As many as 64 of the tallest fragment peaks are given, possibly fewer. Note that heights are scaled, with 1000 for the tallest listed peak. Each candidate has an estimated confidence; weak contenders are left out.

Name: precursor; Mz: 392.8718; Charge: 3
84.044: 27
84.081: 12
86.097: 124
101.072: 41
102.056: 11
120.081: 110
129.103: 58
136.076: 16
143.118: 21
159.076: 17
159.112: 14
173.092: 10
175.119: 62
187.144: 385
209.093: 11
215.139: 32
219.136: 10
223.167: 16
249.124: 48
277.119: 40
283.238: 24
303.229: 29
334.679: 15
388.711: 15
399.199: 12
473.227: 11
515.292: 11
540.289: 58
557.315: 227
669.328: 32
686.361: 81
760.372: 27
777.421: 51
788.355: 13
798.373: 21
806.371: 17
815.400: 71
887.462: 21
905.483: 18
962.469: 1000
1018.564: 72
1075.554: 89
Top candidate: TIFEEPRER (confidence 99%)
Precursor mass error: +0.1 ppm
Matched intensity: 82%
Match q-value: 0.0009
Taxon: Homo sapiens
Residues whose order the peaks leave open: P6-E8
Annotation: y(7) 962.469, a(2) 187.144, y(4) 557.315, immonium L/I 86.097, immonium F 120.081, y(8) 1075.554, y(5) 686.361, y(6) 815.400, y(1) 175.119, y(4)-NH3 540.289, internal FE-CO 249.124, internal FE 277.119, b(2) 215.139, y(5)-NH3 669.328, immonium E-H2O 84.044, y(6)-NH3 798.373, y(5)-H2O²⁺ 334.679, y(6)-H2O²⁺ 399.199, y(7)-NH3²⁺ 473.227, immonium E 102.056

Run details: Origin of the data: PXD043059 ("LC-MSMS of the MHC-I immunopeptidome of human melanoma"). The sample comes from Homo sapiens. Experimental condition: extract: MHC class I immunoprecipitated peptides. Digestion enzyme: none used. The measurements were made on orbitrap.